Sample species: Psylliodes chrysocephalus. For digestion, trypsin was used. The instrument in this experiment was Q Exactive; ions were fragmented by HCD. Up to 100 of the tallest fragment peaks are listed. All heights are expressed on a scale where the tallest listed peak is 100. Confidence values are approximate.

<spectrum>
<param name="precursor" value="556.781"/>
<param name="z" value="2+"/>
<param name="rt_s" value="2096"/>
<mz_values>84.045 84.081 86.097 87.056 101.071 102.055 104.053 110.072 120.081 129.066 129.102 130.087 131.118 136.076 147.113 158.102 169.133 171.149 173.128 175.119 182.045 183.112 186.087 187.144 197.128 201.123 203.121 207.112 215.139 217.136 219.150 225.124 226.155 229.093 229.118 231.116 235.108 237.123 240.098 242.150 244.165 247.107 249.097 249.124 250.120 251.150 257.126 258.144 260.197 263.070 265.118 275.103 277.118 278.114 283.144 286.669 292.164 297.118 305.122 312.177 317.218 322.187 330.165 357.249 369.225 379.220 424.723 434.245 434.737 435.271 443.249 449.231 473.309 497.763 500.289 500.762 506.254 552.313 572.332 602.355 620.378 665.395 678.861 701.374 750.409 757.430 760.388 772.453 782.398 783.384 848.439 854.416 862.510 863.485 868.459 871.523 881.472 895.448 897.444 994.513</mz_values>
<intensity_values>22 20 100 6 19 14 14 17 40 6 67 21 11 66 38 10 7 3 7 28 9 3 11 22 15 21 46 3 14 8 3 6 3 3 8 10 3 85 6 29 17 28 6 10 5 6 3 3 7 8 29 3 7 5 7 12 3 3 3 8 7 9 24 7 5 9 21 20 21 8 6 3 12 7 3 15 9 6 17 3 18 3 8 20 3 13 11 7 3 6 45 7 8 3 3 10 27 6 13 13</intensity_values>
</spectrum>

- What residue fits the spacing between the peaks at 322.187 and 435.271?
  Subtraction gives 113.084, which matches the residue mass of leucine or isoleucine (L/I) (113.084).

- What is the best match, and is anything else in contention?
  TYFEHIFR
Estimated confidence: almost certain
Other possibilities: nothing close

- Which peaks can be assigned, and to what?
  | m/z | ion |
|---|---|
| 86.097 | imm(L/I) |
| 237.123 | a2 |
| 136.076 | imm(Y) |
| 848.439 | y6 |
| 120.081 | imm(F) |
| 265.118 | b2 |
| 175.119 | y1 |
| 247.107 | b2-H2O |
| 84.045 | imm(E-H2O) |
| 424.723 | y6²⁺ |
| 701.374 | y5 |
| 572.332 | y4 |
| 110.072 | imm(H) |
| 102.055 | imm(E) |
| 286.669 | y4²⁺ |
| 322.187 | y2 |
| 506.254 | y7²⁺ |
| 435.271 | y3 |

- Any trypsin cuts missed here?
  There are none.